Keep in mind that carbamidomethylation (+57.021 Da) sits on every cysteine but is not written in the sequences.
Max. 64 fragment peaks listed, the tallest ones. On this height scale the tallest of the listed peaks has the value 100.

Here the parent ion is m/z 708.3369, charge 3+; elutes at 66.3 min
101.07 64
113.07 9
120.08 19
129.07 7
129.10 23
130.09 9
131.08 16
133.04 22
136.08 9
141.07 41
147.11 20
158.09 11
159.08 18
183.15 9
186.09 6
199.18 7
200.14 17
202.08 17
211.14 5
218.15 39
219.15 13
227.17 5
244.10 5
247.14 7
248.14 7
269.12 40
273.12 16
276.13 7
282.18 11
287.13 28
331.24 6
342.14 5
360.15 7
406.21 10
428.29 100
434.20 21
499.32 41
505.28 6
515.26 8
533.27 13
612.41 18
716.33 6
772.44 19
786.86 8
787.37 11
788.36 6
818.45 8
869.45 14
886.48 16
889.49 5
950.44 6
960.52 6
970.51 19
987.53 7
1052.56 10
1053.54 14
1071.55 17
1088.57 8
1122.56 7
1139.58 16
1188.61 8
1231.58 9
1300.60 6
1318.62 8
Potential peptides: no confident match

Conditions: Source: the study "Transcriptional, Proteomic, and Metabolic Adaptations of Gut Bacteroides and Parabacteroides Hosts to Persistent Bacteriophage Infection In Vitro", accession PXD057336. The peptides come from proteins digested with trypsin. The instrument was Orbitrap Exploris 480, and the fragmentation method was HCD.